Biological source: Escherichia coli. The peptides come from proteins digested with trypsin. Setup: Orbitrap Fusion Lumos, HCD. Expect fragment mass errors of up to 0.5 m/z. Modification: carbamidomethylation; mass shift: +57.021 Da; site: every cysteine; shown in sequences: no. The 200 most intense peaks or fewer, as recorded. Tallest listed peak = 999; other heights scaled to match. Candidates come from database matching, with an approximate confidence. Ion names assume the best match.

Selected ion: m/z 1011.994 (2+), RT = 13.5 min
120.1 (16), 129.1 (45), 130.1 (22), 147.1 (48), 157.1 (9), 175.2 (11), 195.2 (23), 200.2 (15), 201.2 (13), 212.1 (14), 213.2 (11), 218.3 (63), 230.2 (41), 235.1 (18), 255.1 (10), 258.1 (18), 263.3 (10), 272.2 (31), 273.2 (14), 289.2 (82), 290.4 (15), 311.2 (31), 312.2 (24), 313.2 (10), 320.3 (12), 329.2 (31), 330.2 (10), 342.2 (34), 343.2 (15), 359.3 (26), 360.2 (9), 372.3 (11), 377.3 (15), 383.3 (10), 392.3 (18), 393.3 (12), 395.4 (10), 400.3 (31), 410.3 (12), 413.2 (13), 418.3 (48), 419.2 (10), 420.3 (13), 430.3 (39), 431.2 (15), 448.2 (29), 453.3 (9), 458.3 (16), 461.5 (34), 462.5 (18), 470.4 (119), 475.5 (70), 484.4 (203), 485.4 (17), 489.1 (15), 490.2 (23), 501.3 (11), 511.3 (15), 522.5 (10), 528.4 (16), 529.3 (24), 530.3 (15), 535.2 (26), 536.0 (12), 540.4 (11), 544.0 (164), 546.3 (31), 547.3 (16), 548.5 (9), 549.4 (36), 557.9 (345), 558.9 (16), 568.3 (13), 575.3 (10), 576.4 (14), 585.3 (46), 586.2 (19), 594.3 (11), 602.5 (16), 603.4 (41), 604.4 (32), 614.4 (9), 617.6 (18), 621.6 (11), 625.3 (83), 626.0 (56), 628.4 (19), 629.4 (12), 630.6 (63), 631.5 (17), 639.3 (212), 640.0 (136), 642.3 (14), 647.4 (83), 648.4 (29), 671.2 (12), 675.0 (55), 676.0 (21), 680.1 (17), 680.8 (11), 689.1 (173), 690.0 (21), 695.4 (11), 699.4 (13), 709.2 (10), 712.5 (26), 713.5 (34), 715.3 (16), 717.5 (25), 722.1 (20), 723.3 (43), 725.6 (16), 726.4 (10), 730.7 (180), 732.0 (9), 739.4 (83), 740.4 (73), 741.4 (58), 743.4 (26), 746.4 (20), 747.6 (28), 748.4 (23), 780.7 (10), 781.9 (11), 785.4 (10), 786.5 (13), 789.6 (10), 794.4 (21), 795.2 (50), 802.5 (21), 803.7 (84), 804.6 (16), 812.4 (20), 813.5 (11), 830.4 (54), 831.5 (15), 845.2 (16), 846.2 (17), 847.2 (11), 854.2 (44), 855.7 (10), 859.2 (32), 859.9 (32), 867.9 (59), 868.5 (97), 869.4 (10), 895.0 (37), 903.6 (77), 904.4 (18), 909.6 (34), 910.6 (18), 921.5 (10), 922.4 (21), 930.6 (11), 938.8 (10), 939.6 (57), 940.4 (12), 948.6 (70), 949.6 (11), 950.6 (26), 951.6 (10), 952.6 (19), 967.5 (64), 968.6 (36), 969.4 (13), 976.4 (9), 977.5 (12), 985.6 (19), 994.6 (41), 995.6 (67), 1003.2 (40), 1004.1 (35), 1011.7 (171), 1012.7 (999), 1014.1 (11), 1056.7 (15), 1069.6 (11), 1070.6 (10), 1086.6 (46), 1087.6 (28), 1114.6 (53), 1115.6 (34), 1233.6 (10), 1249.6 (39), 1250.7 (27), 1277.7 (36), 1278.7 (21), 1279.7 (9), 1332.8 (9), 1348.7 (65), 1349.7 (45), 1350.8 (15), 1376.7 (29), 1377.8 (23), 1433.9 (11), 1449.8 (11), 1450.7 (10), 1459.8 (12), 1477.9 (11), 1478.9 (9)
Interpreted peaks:
- 147.1: y1+ +K
- 218.3: y2+ +A
- 289.2: y3+ +A
- 418.3: y4+ +E
- 546.3: y5+ +Q
- 647.4: y6+ +T
- 746.4: y7+ +V
- 909.6: y8+ +Y
- 320.3: b2+ +RY
- 377.3: b3+ +G
- 448.2: b4+ +A
- 585.3: b5+ +H
- 642.3: b6+ +G
- 743.4: b7+ +T
- 830.4: b8+ +S
- 967.5: b9+ +H
- 484.4: b9++
- 1114.6: b10+ +F
- 557.9: b10++
- 1277.7: b11+ +Y
- 639.3: b11++
- 1376.7: b12+ +V
- 689.1: b12++
- 1477.9: b13+ +T
- 903.6: b16++ +QEA
- 272.2: y3-NH3+
- 400.3: y4-H2O+
- 359.3: b3-H2O+
- 430.3: b4-H2O+
- 568.3: b5-NH3+
- 625.3: b6-NH3+
- 812.4: b8-H2O+
- 1459.8: b13-H2O+
- 420.3: a4+
- 614.4: a6+
- 802.5: a8+
- 1003.2: parent-H2O++
- 120.1: immonium F
- 419.2: y4+ isotope
- 586.2: b5+ isotope
- 648.4: y6+ isotope
- 831.5: b8+ isotope
- 910.6: y8+ isotope
- 968.6: b9+ isotope
- 1115.6: b10+ isotope
- 1278.7: b11+ isotope
- 1377.8: b12+ isotope
- 1478.9: b13+ isotope
Ranking:
1. RYGAHGTSHFYVTQEAAK, almost certain, 99%
PTMs: none | Theoretical neutral mass: 2021.9708 Da | Matched intensity: 32% | Protein: Acetate kinase (ackA, P0A6A5) | Position in protein: 178-195 | Protein's organism: Escherichia coli | Order not fixed by the main ion series: R1-Y2